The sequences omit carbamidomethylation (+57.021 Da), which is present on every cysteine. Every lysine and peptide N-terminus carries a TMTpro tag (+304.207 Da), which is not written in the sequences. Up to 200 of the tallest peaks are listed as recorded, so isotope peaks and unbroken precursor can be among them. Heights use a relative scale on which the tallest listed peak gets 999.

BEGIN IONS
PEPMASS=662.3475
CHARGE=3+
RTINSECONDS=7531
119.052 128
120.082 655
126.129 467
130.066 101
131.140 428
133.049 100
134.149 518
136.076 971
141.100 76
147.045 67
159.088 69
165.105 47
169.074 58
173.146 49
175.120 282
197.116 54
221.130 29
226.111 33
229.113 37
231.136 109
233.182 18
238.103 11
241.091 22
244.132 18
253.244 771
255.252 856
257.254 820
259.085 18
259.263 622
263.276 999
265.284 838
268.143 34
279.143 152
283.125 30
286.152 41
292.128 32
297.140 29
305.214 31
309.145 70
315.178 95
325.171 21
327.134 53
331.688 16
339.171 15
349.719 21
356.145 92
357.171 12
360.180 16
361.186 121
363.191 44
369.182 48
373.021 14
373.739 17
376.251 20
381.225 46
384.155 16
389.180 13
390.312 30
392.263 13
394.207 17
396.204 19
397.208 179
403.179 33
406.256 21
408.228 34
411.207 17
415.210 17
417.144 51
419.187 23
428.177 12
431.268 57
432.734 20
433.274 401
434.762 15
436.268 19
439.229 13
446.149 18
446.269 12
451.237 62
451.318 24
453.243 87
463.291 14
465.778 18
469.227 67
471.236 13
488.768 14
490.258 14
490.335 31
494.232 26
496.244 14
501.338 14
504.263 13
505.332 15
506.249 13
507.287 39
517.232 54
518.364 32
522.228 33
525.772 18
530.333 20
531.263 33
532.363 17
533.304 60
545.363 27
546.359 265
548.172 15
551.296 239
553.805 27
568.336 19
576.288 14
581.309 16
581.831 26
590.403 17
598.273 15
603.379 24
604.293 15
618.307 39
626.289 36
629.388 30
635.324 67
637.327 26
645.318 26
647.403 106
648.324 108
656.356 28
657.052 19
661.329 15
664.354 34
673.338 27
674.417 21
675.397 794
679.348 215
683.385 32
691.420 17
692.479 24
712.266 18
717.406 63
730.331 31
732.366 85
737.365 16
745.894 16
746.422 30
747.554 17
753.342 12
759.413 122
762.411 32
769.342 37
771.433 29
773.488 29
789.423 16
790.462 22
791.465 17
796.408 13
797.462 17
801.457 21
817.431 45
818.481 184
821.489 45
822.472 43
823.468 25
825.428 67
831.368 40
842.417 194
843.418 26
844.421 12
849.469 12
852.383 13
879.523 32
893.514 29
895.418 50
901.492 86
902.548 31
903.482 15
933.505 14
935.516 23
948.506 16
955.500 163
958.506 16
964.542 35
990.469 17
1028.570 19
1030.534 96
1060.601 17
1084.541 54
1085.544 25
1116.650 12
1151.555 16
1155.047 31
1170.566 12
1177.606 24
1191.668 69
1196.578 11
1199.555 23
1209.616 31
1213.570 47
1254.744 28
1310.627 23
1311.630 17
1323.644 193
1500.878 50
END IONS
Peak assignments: y1 at 175.12; y4 at 551.30; y5 at 679.35; y6 at 842.42; y7 at 955.50; y8 at 1084.54; y9 at 1213.57; y10 at 1310.63; b1 at 433.27; b2 at 546.36; b3 at 675.40; b5 at 901.49; b6 at 1030.53; y2-NH3 at 286.15; y9-NH3 at 1196.58; a2 at 518.36; a3 at 647.40; precursor-H2O+++ at 656.36; internal EPE at 356.15; internal LEPE at 469.23; imm F at 120.08; imm Y at 136.08; intact tag at 305.21; reporter at 126.13; reporter at 131.14; reporter at 134.15; y6 13C at 843.42; y6 13C2 at 844.42; y8 13C at 1085.54; y10 13C at 1311.63
Sequences that fit:
1. QLEPEELYQTFQR	0.99
Modified residues: only the fixed ones
Chemical formula: C83[13C]7H138N20[15N]2O28
Mass error: -1.0 ppm
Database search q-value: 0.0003
Measured neutral mass: 1984.021 Da
Cleavage: one end was not made by the enzyme

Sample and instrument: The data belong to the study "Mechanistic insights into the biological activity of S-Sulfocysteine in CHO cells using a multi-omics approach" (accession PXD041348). Taxon: Cricetulus griseus. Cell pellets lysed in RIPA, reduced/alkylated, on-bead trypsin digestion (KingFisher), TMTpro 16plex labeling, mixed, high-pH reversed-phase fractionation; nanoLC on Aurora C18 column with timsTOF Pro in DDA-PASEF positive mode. The sample was digested using trypsin. Instrument: timsTOF Pro.